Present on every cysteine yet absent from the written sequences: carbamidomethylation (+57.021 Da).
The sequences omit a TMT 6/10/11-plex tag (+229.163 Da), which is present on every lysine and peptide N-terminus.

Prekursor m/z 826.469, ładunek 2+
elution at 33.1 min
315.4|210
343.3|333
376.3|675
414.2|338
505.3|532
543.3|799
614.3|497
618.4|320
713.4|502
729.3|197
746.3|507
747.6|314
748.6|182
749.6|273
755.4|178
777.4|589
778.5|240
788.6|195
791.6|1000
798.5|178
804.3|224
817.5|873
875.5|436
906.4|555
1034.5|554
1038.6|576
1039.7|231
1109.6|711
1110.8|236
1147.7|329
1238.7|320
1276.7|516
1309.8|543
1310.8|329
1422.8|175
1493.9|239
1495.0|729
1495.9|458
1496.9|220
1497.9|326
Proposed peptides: {"LAEAYEQIEK": 0.99}
Modifications: only the fixed ones
Formula: C69[13C]8H124N14[15N]2O23
Theoretical neutral mass: 1650.9234 Da
Taxon: Homo sapiens
Precursor neutral mass: 1650.923 Da
Residues the ladder does not order: none
Annotation: a1 at 315.4, b1 at 343.3, y1 at 376.3, b2 at 414.2, y2 at 505.3, b3 at 543.3, b4 at 614.3, y3 at 618.4, y4 at 746.3, b5 at 777.4, b5+i at 778.5, precursor-18^2 at 817.5, y5 at 875.5, b6 at 906.4, b7 at 1034.5, y6 at 1038.6, y6+i at 1039.7, y7 at 1109.6, y7+i at 1110.8, b8 at 1147.7, y8 at 1238.7, b9 at 1276.7, y9 at 1309.8, y9+i at 1310.8

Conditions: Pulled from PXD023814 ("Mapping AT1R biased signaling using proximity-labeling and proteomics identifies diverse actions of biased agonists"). Sample: Homo sapiens. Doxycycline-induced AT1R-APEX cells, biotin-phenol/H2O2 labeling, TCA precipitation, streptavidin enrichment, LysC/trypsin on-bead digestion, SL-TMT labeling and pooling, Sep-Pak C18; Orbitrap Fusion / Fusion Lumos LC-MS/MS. Conditions of this sample: material: cells (streptavidin-enriched proximity-labeled proteins); genotype: doxycycline-inducible AT1R-APEX overexpression; extract: biotin-streptavidin enrichment; method: TMT multiplexed labeling, Orbitrap. The peptides come from proteins digested with trypsin. Fragmentation by CID. MS2 resolution: low (0.5 m/z tolerance).